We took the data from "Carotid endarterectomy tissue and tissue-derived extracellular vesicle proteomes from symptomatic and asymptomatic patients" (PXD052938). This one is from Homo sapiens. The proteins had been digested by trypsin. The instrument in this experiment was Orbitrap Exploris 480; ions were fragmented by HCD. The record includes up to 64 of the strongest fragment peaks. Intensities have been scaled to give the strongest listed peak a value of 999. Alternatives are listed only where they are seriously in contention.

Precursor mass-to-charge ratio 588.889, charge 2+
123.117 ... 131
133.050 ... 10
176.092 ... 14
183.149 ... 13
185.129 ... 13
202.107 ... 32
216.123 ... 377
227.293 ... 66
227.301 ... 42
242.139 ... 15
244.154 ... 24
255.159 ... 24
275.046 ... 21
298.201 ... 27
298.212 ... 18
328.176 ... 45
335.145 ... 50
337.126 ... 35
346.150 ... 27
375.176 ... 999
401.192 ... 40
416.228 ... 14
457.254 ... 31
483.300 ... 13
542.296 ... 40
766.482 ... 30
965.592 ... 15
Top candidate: LALIPLQAPLK (low, 40%)
Neutral mass: 1175.763 Da
Annotated peaks:
185.129,b2
298.212,b3
766.482,y7